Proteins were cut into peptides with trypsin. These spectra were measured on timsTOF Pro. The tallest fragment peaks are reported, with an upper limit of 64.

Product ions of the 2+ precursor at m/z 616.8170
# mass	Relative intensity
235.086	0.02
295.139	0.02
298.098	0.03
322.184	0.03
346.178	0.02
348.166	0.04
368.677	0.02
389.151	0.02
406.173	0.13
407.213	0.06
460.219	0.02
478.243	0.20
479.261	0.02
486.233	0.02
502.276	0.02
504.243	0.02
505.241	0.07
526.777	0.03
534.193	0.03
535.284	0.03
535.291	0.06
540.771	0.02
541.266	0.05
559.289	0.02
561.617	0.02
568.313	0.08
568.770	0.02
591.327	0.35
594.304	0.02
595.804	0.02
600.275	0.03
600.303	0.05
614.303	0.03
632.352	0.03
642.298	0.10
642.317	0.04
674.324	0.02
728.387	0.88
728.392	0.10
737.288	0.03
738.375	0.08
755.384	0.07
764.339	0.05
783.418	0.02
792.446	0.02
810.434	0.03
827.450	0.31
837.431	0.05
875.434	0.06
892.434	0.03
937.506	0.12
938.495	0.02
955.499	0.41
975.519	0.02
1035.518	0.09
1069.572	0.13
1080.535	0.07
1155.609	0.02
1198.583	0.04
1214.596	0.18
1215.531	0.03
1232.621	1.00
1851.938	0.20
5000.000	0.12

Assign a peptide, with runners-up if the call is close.
YNQVHIATMR, 0.99

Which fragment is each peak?
1232.621 p | 728.387 y6 | 591.327 y5 | 827.450 y7 | 478.243 y4 | 406.173 b3 | 1069.572 y9 | 937.506 y8-H2O | 642.298 b5 | 505.241 b4 | 755.384 b6 | 407.213 y3 | 810.434 y7-NH3 | 535.284 y9^2 | 614.303 a5 | 526.777 y9-NH3^2 | 938.495 y8-NH3 | 389.151 b3-NH3

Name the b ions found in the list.
b3, b4, b5 and b6.

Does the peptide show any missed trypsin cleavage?
It has none.

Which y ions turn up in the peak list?
y3, y4, y5, y6, y7 and y9.